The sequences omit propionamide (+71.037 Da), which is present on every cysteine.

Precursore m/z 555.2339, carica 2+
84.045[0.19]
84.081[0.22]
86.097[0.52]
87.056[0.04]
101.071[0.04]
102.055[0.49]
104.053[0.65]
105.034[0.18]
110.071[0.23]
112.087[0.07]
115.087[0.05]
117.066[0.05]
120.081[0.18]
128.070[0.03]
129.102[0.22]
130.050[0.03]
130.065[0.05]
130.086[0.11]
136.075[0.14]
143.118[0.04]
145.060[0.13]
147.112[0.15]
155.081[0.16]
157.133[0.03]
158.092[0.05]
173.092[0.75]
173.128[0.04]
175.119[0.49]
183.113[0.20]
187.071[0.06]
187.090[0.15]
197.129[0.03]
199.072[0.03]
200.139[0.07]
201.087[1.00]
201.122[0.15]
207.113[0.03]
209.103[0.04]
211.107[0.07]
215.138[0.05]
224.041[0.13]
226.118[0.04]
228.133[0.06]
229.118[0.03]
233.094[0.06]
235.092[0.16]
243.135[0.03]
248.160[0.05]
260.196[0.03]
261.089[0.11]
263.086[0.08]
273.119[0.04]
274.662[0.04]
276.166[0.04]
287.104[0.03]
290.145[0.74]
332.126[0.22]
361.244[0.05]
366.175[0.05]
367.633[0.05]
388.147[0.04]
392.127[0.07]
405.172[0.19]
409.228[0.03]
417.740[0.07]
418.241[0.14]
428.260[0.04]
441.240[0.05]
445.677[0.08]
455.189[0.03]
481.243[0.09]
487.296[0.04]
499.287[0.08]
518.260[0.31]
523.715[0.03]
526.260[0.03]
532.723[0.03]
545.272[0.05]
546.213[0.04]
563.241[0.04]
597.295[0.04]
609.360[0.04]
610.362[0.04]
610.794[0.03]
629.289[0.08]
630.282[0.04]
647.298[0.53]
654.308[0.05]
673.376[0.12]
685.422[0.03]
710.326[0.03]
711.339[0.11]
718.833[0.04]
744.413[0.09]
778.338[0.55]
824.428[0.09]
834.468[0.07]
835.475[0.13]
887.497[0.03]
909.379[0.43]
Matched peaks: 175.119 -> y1, 290.145 -> y2, 405.172 -> y3, 518.260 -> y4, 647.298 -> y5, 778.338 -> y6, 909.379 -> y7, 455.189 -> y7++, 201.087 -> b2, 332.126 -> b3, 158.092 -> y1-NH3, 273.119 -> y2-NH3, 388.147 -> y3-NH3, 629.289 -> y5-H2O, 173.092 -> a2, 201.122 -> internal LN(deam)-CO, 215.138 -> internal EL-CO, 229.118 -> internal LN(deam), 233.094 -> internal EM-CO, 235.092 -> internal MM-CO, 243.135 -> internal EL, 261.089 -> internal EM, 263.086 -> internal MM, 392.127 -> internal EMM, 84.045 -> imm E-H2O, 86.097 -> imm L/I, 102.055 -> imm E, 104.053 -> imm M, 112.087 -> imm R-NH3
Best match: AEMMELN(deam)DR 0.99
Mods: deamidation on N7; Monoisotopic mass: 1108.4529 Da; Intensity explained: 61%; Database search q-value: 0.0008; From protein: Glial fibrillary acidic protein (GFAP, P14136); Protein positions: 71-79; Precursor neutral mass: 1108.453 Da; Order not fixed by the main ion series: A1-E2

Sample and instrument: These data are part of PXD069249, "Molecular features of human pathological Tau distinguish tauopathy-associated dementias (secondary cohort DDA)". organism=Homo sapiens. Experimental condition: material: brain tissue, Brodmann area 39; extract: sarkosyl-insoluble fraction; clinical group: Pick's disease. The proteins were cleaved with trypsin. How were the spectra acquired? On Q Exactive HF, using HCD.